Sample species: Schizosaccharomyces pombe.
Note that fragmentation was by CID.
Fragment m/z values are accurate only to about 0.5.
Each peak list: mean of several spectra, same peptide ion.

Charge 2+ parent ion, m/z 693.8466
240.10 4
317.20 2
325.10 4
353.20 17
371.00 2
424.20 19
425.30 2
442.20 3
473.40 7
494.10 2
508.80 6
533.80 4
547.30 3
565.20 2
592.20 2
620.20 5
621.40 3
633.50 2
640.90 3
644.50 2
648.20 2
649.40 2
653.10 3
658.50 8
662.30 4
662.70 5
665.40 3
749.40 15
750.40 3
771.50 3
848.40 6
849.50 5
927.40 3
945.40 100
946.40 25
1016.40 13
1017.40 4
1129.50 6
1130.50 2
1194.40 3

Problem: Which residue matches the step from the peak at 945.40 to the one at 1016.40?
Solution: A difference of 71.00 is observed; it matches alanine (A), residue mass 71.04.

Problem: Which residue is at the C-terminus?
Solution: R (arginine).

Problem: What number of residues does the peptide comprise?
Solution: Length: 13 residues.

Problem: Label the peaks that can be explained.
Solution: 317.20 y3+ | 547.30 y5+ | 662.30 y6+ | 749.40 y7+ | 848.40 y8+ | 945.40 y9+ | 473.40 y9++ | 1016.40 y10+ | 508.80 y10++ | 1129.50 y11+ | 565.20 y11++ | 371.00 b3+ | 442.20 b4+ | 927.40 y9-H2O+ | 240.10 b2-H2O+ | 353.20 b3-H2O+ | 424.20 b4-H2O+ | 750.40 y7+ 13C | 946.40 y9+ 13C | 1017.40 y10+ 13C | 1130.50 y11+ 13C

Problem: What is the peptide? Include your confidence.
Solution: EQIAPVSDTEAAR
Certainty: 0.99